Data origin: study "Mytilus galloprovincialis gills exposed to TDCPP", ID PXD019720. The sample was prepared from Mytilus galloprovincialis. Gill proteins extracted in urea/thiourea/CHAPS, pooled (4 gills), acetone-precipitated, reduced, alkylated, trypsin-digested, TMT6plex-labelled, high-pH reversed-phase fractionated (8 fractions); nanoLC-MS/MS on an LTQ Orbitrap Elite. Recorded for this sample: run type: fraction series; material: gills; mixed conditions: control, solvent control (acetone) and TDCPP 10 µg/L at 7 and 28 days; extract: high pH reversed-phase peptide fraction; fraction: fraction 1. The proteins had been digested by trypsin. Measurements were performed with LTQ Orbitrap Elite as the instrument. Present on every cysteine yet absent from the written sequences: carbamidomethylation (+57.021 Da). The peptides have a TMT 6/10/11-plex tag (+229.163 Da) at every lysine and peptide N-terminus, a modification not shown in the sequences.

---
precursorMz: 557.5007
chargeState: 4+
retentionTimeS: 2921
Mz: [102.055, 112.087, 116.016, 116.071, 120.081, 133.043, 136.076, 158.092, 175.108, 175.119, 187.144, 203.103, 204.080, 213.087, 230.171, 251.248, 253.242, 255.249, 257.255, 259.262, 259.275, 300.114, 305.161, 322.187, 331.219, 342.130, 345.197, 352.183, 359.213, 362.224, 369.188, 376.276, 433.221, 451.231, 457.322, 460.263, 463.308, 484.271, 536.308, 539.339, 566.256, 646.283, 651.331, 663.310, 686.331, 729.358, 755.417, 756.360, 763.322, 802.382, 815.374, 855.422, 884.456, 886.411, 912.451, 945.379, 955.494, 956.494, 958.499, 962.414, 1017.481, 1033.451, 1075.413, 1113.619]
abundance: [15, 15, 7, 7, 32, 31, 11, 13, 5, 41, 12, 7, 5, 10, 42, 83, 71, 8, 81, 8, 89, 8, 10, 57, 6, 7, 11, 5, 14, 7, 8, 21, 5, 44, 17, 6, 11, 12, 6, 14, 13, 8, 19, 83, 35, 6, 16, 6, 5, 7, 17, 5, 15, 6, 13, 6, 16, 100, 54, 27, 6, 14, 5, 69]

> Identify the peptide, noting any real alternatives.
DRSDEANCACRPDEFR
Conf.: almost certain
Other candidates: none

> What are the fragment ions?
ion	m/z
imm(E)	102.055
imm(R-NH3)	112.087
imm(F)	120.081
imm(C(cam))	133.043
y1-NH3	158.092
y1	175.119
whole tag	230.171
y2-NH3	305.161
y2	322.187
int. PDE	342.130
b1	345.197
b4++	352.183
int. RPD	369.188
y3-H2O	433.221
y3	451.231
b2-NH3	484.271
y4	566.256
y5-NH3	646.283
y5	663.310
b4-NH3	686.331
y6-NH3	802.382
b5-NH3	815.374
b6-NH3	886.411
y7-NH3	962.414
b7	1017.481
y8-NH3	1033.451

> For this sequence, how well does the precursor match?
The calculated value is m/z 557.5009, and the resulting error is -0.4 ppm.

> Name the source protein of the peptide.
Heparan sulfate proteoglycan 2 (Perlecan) (MGAL_10B082162, A0A8B6H9R0), residues 513 to 528.